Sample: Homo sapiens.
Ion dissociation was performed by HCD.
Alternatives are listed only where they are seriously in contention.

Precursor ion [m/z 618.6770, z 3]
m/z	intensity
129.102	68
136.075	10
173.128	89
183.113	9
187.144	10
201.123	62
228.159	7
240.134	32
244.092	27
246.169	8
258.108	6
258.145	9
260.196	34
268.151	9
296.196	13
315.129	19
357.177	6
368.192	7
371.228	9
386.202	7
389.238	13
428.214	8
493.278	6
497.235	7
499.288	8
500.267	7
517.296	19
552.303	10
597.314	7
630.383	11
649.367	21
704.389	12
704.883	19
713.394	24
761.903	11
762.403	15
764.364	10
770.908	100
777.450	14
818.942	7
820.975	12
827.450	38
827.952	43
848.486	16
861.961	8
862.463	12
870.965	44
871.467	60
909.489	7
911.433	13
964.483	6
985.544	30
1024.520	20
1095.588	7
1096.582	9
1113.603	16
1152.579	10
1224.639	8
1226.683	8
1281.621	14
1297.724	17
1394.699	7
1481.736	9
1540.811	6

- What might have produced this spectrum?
  ISIN[Deamidated]QALQHAFIQEKI [0.95]

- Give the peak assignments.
  a2 (173.128) | b2-H2O (183.113) | b2 (201.123) | internal-EK-H2O (240.134) | internal-N[Deamidated]Q (244.092) | internal-QE (258.108) | internal-EK (258.145) | y2 (260.196) | b3-H2O (296.196) | internal-N[Deamidated]QA (315.129) | internal-IN[Deamidated]Q (357.177) | internal-QEK-H2O (368.192) | y3-H2O (371.228) | internal-QEK (386.202) | y3 (389.238) | internal-IN[Deamidated]QA (428.214) | y8++ (493.278) | y4-H2O (499.288) | y4-NH3 (500.267) | y4 (517.296) | y5 (630.383) | y11++ (649.367) | y12-H2O++ (704.389) | y12-NH3++ (704.883) | y12++ (713.394) | y13-H2O++ (761.903) | y13-H2O++ isotope (762.403) | y13++ (770.908) | y6 (777.450) | y14-NH3++ (818.942) | y14++ (827.450) | y14++ isotope (827.952) | y7 (848.486) | b15++ (861.961) | b15++ isotope (862.463) | y15++ (870.965) | y15++ isotope (871.467) | y8 (985.544) | y9-H2O (1095.588) | y9-NH3 (1096.582) | y9 (1113.603) | b11 (1224.639) | y10 (1226.683) | y11 (1297.724) | y13 (1540.811)

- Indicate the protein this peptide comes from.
  Serine/threonine-protein kinase PRP4 homolog (PRP4K, Q13523), residues 992 to 1007.

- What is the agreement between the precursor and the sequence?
  The deviation from the calculated m/z of 618.6755 is +2.4 ppm.

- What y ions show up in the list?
  y2, y3, y4, y5, y6, y7, y8, y9, y10, y11, y12, y13, y14 and y15.